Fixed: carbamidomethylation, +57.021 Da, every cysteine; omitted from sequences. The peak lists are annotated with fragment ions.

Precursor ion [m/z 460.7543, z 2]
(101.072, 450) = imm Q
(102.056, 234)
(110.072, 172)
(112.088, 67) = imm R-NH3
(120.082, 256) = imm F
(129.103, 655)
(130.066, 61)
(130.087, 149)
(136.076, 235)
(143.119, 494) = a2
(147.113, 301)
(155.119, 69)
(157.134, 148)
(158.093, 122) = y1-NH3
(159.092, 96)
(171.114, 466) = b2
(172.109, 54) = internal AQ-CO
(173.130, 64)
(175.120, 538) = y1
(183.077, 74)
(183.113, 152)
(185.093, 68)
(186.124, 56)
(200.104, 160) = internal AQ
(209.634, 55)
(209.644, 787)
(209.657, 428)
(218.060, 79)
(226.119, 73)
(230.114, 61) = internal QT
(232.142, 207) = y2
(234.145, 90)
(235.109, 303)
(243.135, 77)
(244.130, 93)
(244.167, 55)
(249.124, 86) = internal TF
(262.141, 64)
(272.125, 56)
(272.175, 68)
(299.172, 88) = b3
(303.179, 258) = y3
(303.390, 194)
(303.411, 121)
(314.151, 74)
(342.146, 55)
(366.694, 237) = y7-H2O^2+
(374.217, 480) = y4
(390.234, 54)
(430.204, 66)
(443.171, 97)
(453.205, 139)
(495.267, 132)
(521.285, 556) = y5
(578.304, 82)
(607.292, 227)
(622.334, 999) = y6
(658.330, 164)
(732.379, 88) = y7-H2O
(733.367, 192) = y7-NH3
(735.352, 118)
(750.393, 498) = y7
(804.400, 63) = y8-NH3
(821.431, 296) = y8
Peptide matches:
- VAQTFAAGR [99%]
Modifications: none
Molecular formula: C40H65N13O12
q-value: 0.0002
From protein: AT02348p (UQCR-C2, Q9VV75)
Position in protein: 200-208
Measured neutral mass: 919.494 Da

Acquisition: Sampled organism(s): Drosophila melanogaster. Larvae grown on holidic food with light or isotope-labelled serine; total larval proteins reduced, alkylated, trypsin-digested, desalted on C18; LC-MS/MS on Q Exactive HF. The digest was prepared with trypsin. Ions fragmented via HCD.